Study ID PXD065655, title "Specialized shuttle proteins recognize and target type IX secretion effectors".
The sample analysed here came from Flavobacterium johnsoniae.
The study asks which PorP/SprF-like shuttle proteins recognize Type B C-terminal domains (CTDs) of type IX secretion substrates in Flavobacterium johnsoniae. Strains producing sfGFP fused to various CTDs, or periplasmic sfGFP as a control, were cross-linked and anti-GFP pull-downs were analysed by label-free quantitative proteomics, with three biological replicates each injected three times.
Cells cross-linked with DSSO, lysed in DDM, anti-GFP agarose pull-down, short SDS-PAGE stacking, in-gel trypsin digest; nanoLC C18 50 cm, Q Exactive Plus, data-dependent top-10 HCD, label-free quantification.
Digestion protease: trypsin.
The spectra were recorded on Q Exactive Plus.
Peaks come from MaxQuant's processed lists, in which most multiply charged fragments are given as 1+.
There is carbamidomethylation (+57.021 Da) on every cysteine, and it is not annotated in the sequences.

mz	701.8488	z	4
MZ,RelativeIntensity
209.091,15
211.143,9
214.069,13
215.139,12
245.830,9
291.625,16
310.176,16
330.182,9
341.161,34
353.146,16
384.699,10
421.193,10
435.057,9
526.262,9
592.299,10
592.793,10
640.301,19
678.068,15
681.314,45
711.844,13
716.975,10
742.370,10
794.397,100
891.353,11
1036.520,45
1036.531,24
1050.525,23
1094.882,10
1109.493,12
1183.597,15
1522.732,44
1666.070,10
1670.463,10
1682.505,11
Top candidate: [+42.0106]-RDHMVLLEFVTAAGITHGM[+15.9949]DELYK
Est. probability: 25%
Observed mass: 2803.366 Da
Peak assignments: 794.397 [b6] | 1036.520 [b8] | 681.314 [b5] | 1522.732 [y14] | 341.161 [b5^2+] | 640.301 [y11^2+] | 291.625 [b4^2+] | 310.176 [y2] | 1183.597 [b9] | 215.139 [IT internal] | 1109.493 [y9] | 592.299 [b9^2+]